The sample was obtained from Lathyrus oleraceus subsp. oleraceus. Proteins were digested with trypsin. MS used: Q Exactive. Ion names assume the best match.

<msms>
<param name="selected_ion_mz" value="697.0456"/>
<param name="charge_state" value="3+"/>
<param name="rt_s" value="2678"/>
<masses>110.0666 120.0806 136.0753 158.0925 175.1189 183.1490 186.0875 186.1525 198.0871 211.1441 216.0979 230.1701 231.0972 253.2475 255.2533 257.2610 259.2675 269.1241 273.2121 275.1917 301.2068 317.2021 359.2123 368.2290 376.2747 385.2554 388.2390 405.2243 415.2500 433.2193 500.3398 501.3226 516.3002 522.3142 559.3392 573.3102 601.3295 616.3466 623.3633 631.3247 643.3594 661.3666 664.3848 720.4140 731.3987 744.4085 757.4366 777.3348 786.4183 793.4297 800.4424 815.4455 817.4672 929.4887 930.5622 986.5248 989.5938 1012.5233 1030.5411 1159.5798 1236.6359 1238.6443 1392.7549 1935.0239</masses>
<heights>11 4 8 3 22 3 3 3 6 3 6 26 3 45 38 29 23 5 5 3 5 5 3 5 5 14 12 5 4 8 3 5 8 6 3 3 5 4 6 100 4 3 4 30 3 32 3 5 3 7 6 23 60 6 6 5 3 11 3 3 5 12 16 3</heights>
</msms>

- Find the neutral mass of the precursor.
  2088.115 Da = 3 × (m/z − 1.00728).

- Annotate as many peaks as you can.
  m/z 175.1189: y1 +R
m/z 385.2554: y3 +PI
m/z 522.3142: y4 +H
m/z 623.3633: y5 +T
m/z 720.4140: y6 +P
m/z 817.4672: y7 +P
m/z 317.2021: b1 +(tmt)-S
m/z 388.2390: b2 +A
m/z 516.3002: b3 +Q
m/z 631.3247: b4 +D
m/z 744.4085: b5 +I
m/z 815.4455: b6 +A
m/z 929.4887: b7 +N
m/z 1030.5411: b8 +T
m/z 1159.5798: b9 +E
m/z 158.0925: y1-17
m/z 368.2290: y3-17
m/z 800.4424: y7-17
m/z 1012.5233: b8-18
m/z 183.1490: internal-LP-28
m/z 186.0875: internal-AN
m/z 198.0871: internal-NT-18
m/z 211.1441: internal-LP
m/z 216.0979: internal-NT
m/z 231.0972: internal-TE
m/z 433.2193: internal-PPTH
m/z 643.3594: internal-PPTHPI
m/z 230.1701: whole tag

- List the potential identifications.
  (tmt)-SAQDIANTELPPTHPIR [99%]